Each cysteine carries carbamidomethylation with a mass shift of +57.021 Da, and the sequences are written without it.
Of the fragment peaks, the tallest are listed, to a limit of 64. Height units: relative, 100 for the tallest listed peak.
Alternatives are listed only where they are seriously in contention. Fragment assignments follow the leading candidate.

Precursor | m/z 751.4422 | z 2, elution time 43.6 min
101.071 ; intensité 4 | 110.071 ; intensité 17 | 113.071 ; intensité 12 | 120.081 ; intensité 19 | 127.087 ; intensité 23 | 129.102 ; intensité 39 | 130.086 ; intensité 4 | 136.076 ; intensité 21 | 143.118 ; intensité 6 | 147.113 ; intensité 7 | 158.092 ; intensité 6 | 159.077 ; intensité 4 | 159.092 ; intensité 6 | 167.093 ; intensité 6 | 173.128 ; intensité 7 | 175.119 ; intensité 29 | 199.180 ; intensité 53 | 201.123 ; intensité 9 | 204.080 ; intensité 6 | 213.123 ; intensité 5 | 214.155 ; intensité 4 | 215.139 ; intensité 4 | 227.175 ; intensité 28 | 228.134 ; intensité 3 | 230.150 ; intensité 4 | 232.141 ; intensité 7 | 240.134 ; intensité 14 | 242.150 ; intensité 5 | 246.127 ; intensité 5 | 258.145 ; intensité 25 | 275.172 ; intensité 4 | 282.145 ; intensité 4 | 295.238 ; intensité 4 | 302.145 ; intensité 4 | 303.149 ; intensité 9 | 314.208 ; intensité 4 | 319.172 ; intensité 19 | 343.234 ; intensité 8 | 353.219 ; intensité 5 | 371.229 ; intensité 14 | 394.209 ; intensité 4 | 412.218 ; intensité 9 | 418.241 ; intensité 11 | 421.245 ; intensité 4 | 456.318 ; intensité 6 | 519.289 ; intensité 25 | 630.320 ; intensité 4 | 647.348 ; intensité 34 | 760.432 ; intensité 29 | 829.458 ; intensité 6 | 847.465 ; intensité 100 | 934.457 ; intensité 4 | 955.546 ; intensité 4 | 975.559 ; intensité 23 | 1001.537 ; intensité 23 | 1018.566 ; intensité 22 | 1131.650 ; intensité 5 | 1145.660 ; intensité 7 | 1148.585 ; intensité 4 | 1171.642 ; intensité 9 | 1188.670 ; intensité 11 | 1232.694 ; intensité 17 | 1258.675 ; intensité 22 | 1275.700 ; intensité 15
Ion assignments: imm Q at 101.071, y1-NH3 at 158.092, int LS-CO at 173.128, y1 at 175.119, a2 at 199.180, int LS at 201.123, int LQ-CO at 214.155, b2 at 227.175, y2 at 232.141, int LSG-H2O at 240.134, int LQ at 242.150, int LSG at 258.145, y3-NH3 at 302.145, b3 at 314.208, y3 at 319.172, a4 at 343.234, b4-H2O at 353.219, b4 at 371.229, y4 at 418.241, y5 at 519.289, y6-NH3 at 630.320, y6 at 647.348, y7 at 760.432, y8-H2O at 829.458, y8 at 847.465, y9-NH3 at 1001.537, y9 at 1018.566, y10 at 1131.650, y11-NH3 at 1171.642, y11 at 1188.670, y12-NH3 at 1258.675, y12 at 1275.700
Leading candidate: ILSGLK(carb)SLQTVSGR [confident]
Modified residues: carbamylation on K6 | Formula: C64H116N20O21 | Calculated mass: 1500.8624 Da | Explained intensity: 65% | From protein: Apoptosis inhibitor 5 (API5, Q9BZZ5) | Residues: 197-210 | Species: Homo sapiens | Measured neutral mass: 1500.870 Da

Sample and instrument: Sample organism: Homo sapiens. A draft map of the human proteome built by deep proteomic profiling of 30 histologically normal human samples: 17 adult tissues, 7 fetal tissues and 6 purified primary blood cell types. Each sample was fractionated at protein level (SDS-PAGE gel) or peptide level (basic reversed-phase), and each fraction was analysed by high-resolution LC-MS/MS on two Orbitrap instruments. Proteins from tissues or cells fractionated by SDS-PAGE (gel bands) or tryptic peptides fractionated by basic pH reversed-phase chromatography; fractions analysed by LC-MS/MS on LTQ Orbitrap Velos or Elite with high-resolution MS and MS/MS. Sample conditions: clinical group: histologically normal; time: adult; material: CD4+ T cells; extract: SDS-PAGE gel protein fractionation; method: gel fractionation, LTQ Orbitrap Velos; fraction: 26. The peptides come from proteins digested with trypsin. Fragmentation was done with HCD.